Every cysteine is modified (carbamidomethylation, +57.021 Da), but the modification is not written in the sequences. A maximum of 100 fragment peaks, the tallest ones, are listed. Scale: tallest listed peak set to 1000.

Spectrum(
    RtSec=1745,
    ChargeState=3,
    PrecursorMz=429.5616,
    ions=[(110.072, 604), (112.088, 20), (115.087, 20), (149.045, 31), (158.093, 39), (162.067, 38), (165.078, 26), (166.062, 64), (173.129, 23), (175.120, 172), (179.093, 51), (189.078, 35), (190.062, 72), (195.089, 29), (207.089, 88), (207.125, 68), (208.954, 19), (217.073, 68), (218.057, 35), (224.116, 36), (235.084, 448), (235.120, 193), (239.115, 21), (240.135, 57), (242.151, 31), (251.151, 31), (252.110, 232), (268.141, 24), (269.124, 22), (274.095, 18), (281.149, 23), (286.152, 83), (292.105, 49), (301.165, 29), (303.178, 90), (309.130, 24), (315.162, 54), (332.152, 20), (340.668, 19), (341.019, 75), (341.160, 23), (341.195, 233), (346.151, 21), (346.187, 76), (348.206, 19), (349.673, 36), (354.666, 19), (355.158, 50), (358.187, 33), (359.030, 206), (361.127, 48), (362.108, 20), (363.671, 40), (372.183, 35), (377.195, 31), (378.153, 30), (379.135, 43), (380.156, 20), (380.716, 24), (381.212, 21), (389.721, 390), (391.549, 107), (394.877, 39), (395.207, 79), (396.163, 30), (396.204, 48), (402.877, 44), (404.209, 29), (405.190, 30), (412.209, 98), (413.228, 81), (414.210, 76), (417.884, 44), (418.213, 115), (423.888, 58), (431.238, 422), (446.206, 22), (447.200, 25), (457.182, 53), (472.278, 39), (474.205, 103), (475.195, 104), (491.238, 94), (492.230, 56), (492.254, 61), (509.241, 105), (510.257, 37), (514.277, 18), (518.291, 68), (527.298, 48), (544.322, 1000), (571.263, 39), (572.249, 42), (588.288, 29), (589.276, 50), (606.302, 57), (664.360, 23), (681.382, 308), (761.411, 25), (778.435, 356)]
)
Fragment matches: y1 at 175.120, y2 at 303.178, y3 at 431.238, y4 at 544.322, y5 at 681.382, y5++ at 341.195, y6 at 778.435, y6++ at 389.721, y9++ at 518.291, y10+++ at 391.549, b2 at 252.110, b3 at 309.130, b4 at 396.163, b6 at 606.302, b7++ at 372.183, y1-NH3 at 158.093, y2-NH3 at 286.152, y3-H2O at 413.228, y3-NH3 at 414.210, y4-NH3 at 527.298, y5-NH3 at 664.360, y6-NH3 at 761.411, y6-NH3++ at 381.212, b2-NH3 at 235.084, b3-NH3 at 292.105, b4-H2O at 378.153, b4-NH3 at 379.135, b5-H2O at 491.238, b6-H2O at 588.288, b6-NH3 at 589.276, b7-NH3++ at 363.671, a2 at 224.116, precursor-NH3+++ at 423.888, int(HG) at 195.089, int(PH-CO) at 207.125, int(PH) at 235.120, int(LQ) at 242.151, int(HL) at 251.151, int(LPH) at 348.206, int(HGSL) at 395.207, imm H at 110.072, imm R-NH3 at 112.088
Assignment: NHGSLPHLQQR
Confidence: 99%
Chemical formula: C54H87N21O16
Mass error: -0.8 ppm
Backbone bonds with an ion: 10 of 10
Neutral mass: 1285.663 Da

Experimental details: This one is from Homo sapiens. Acquired with HCD fragmentation.